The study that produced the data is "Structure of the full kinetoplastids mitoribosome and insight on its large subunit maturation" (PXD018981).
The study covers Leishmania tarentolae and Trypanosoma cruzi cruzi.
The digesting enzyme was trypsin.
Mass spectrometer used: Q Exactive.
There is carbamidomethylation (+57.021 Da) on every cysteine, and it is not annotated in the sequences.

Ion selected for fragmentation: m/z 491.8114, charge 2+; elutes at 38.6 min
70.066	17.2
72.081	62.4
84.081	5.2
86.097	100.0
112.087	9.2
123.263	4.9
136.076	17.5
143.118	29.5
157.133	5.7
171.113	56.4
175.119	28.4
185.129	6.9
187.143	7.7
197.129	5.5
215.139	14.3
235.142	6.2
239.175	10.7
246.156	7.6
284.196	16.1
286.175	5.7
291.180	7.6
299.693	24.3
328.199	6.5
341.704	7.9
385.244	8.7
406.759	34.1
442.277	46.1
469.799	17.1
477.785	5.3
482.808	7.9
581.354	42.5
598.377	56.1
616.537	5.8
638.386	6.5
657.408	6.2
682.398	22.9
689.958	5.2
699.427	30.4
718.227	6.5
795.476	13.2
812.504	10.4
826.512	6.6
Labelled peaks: y1 = 175.12, y2 = 246.16, y5 = 598.38, y5(2+) = 299.69, y6 = 699.43, y7 = 812.50, y7(2+) = 406.76, y8(2+) = 442.28, b2 = 171.11, b3 = 284.20, b4 = 385.24, y5-NH3 = 581.35, y5-NH3(2+) = 291.18, y6-NH3 = 682.40, y6-NH3(2+) = 341.70, y7-NH3 = 795.48, a2 = 143.12, parent-H2O(2+) = 482.81, int AI-CO = 157.13, int AI = 185.13, int IT-CO = 187.14, int PV = 197.13, int IT = 215.14, int AIT = 286.18, imm. P = 70.07, imm. V = 72.08, imm. L/I = 86.10, imm. R-NH3 = 112.09
Top hit: VAITPVRAR [99%]
Modified residues: none; Monoisotopic mass: 981.6083 Da; Share of listed intensity explained: 86%; Backbone bonds with an ion: 6 of 8; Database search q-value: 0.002; Neutral mass: 981.608 Da